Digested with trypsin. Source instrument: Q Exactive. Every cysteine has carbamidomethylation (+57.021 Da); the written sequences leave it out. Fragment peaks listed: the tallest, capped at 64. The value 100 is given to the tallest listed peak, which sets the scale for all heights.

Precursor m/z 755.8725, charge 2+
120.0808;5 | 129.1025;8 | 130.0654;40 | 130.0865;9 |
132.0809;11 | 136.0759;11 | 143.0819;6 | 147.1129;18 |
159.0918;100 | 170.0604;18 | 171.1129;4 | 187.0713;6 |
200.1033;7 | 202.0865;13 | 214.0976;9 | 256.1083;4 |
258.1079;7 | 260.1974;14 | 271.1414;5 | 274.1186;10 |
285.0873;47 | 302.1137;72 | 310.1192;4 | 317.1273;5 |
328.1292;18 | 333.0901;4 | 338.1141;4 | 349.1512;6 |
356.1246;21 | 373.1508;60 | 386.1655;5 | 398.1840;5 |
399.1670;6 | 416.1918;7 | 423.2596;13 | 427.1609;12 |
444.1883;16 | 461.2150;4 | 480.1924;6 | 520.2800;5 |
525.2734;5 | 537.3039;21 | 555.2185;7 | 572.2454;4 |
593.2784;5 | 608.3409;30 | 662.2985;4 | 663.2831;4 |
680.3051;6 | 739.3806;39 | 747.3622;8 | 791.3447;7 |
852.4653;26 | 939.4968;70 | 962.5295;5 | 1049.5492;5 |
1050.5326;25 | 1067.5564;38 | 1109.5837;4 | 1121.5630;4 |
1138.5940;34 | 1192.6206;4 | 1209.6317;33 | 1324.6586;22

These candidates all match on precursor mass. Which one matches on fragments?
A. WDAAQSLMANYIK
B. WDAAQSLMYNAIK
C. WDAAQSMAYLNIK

Select A (WDAAQSLMANYIK). b and y ions matched in the spectrum: 16 for A, 14 for B and 12 for C.

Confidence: almost certain
Annotated peaks: W immonium (159.0918); b2 (302.1137); y8 (939.4968); b3 (373.1508); y6 (739.3806); y9 (1067.5564); y10 (1138.5940); y11 (1209.6317); y5 (608.3409); y7 (852.4653); y9-NH3 (1050.5326); y12 (1324.6586); y4 (537.3039); y1 (147.1129); b4 (444.1883); y2 (260.1974); y3 (423.2596); Y immonium (136.0759); a2 (274.1186); y1-NH3 (130.0865); y1-H2O (129.1025); precursor-NH3 2+ (747.3622); a4 (416.1918); internal AQ (200.1033); internal DAA (258.1079); b5-NH3 (555.2185); internal MANY (480.1924); internal ANY (349.1512); internal DA (187.0713); internal AA (143.0819); y9-H2O (1049.5492); internal MAN (317.1273); y9-H2O 2+ (525.2734); internal AAQ (271.1414); y4-NH3 (520.2800); internal DAAQ (386.1655); b5 (572.2454); y10-NH3 (1121.5630)